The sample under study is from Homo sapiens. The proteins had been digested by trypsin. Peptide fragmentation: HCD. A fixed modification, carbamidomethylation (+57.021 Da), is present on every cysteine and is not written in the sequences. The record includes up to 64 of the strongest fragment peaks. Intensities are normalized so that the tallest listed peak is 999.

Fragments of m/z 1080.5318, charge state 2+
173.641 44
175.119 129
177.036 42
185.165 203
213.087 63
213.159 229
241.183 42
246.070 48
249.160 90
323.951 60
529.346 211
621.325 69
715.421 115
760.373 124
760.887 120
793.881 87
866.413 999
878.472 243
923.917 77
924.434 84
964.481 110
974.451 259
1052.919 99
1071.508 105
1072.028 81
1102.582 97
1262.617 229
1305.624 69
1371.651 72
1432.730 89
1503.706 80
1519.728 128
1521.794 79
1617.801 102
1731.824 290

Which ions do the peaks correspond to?
y1 = 175.12, y5 = 529.35, y6 = 715.42, y7 = 878.47, y9 = 1102.58, y10 = 1262.62, y12 = 1432.73, y13 = 1519.73, y13++ = 760.37, y15 = 1731.82, y15++ = 866.41, y16++ = 923.92, y17++ = 974.45, b2 = 213.16, a2 = 185.17, precursor-H2O++ = 1071.51, precursor-NH3++ = 1072.03, internal DP = 213.09

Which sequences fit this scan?
1. LVTDPDSGLCSHYWGAIIR	99%